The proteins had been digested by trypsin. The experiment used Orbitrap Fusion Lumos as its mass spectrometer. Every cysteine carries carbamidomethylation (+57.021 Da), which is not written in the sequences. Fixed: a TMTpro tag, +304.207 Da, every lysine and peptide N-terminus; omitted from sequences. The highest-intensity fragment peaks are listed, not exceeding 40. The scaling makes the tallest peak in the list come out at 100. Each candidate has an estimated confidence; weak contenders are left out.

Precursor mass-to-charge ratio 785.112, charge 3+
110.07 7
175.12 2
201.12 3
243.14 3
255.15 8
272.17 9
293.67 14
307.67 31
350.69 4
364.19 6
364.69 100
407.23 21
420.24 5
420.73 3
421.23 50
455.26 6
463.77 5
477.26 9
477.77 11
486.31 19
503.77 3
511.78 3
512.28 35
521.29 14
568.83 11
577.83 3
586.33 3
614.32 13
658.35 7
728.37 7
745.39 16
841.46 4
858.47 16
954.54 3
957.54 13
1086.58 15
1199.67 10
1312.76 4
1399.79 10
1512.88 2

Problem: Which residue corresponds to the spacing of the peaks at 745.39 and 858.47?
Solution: The gap is 113.08, which matches leucine or isoleucine (L/I), residue mass 113.08.

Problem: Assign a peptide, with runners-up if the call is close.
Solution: DGHNLISLLEVLSGDTLPR, probability 99%

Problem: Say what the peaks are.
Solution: imm(H) = 110.07; y1 = 175.12; int IS = 201.12; int LE = 243.14; y2-NH3 = 255.15; y2 = 272.17; b3(2+) = 307.67; b4(2+) = 364.69; b1 = 420.24; y8-H2O(2+) = 420.73; b5(2+) = 421.23; b2 = 477.26; b6(2+) = 477.77; y4 = 486.31; b7-H2O(2+) = 512.28; b7(2+) = 521.29; b8-H2O(2+) = 568.83; b8(2+) = 577.83; a3 = 586.33; b3 = 614.32; y6 = 658.35; b4 = 728.37; y7 = 745.39; b5 = 841.46; y8 = 858.47; b6 = 954.54; y9 = 957.54; y10 = 1086.58; y11 = 1199.67; y12 = 1312.76; y13 = 1399.79; y14 = 1512.88